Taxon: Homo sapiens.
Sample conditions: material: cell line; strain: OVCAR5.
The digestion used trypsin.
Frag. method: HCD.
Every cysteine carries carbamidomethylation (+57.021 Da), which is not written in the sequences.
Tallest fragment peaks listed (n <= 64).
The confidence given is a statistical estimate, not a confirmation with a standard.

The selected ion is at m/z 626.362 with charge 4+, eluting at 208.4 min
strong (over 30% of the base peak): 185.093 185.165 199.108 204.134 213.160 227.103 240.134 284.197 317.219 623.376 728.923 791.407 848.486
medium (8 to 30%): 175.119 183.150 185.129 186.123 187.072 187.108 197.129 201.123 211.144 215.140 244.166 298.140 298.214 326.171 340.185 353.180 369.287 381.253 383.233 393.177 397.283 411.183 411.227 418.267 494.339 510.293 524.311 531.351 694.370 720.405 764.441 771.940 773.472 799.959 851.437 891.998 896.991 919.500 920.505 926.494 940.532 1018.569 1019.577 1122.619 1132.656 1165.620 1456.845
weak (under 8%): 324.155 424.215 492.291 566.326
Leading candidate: VLALPEPSPAAPTLRSELELTLGK, probability 99%
Modified residues: none
Calculated mass: 2501.4105 Da
Neutral mass: 2501.419 Da
Identified fragments: 204.13 y2; 317.22 y3; 418.27 y4; 531.35 y5; 773.47 y7; 1456.85 y13; 728.92 y13^2+; 764.44 y14^2+; 799.96 y15^2+; 848.49 y16^2+; 892.00 y17^2+; 940.53 y18^2+; 213.16 b2; 284.20 b3; 397.28 b4; 494.34 b5; 623.38 b6; 186.12 y2-H2O; 187.11 y2-NH3; 201.12 y4-NH3^2+; 720.41 y13-NH3^2+; 185.17 a2; 369.29 a4; 183.15 internal-LP-CO; 185.09 internal-PS; 185.13 internal-LA; 197.13 internal-TL-H2O; 199.11 internal-PT; 211.14 internal-LP; 215.14 internal-TL; 227.10 internal-PE; 240.13 internal-PAA; 298.21 internal-LAL; 324.16 internal-PEP; 340.19 internal-LPE; 353.18 internal-PSPA; 411.23 internal-ALPE